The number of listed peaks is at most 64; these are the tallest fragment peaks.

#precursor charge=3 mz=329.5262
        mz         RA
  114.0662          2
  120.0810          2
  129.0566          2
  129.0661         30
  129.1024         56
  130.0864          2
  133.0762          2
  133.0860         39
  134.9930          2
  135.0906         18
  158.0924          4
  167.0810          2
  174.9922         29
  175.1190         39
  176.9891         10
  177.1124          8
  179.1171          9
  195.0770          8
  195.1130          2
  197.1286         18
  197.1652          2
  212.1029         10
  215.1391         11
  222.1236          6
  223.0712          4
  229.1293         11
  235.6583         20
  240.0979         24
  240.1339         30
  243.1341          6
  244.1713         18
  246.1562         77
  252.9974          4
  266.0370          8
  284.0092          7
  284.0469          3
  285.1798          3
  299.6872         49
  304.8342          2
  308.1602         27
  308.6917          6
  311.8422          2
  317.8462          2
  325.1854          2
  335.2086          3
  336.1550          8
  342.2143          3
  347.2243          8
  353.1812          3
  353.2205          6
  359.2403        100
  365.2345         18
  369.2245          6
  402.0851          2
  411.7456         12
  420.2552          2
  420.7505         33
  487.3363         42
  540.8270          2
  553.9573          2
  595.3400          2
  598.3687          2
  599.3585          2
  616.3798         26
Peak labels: 359.24: y3 | 246.16: y2 | 299.69: y5-H2O++ | 487.34: y4 | 175.12: y1 | 420.75: y7-NH3++ | 616.38: y5 | 240.10: b2-H2O | 235.66: y4-NH3++ | 365.23: y6++ | 244.17: y4++ | 215.14: internal LE-CO | 229.13: y2-NH3 | 243.13: internal LE | 308.69: y5++ | 158.09: y1-NH3 | 353.18: b3-H2O | 342.21: y3-NH3 | 598.37: y5-H2O | 420.26: y7-H2O++
Proposed sequence: EQLEKLAR, probability 99%
Mods: none
Calculated monoisotopic mass: 985.5556 Da
Matched intensity: 55%
Taxon: Homo sapiens
Residues whose order the peaks leave open: E1-Q2

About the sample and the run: Sample from Homo sapiens. Protease for the digest: trypsin. Note that fragmentation was by HCD.